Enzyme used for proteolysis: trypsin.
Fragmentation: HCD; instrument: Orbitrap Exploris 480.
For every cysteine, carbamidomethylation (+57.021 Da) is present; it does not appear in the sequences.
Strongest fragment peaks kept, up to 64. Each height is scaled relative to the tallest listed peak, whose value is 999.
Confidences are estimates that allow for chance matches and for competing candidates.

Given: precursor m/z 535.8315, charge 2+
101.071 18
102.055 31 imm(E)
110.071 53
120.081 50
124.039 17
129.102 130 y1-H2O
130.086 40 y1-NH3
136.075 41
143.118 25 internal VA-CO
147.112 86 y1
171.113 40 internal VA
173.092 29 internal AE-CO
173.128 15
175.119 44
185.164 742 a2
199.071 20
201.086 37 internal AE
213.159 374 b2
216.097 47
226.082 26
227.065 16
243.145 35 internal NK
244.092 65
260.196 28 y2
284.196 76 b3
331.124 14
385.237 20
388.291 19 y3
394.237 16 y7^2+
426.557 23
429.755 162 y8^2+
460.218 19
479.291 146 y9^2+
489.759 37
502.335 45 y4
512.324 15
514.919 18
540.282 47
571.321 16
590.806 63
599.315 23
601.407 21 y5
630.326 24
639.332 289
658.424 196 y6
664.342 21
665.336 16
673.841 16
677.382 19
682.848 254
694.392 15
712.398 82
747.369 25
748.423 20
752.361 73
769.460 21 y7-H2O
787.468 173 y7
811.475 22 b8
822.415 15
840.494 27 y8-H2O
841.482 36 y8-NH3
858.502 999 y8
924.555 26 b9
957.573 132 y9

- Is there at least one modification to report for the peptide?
  No modifications to list.

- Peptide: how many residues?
  Number of residues: 10.

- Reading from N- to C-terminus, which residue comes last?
  Lysine (K)

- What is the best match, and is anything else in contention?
  IVAEGVNKLK (prob. 0.99)

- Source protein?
  ABC transporter ATP-binding protein (BT_3407, Q8A298, Bacteroides thetaiotaomicron), residues 183 to 192; the same sequence is also encoded elsewhere (other genes: 2).

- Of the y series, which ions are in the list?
  y1, y2, y3, y4, y5, y6, y7, y8 and y9.

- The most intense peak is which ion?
  That peak, m/z 858.502, is y8: the last 8 residues (AEGVNKLK), charge 1+.

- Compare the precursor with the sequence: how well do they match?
  A theoretical m/z of 535.8320 puts the error at -1.0 ppm.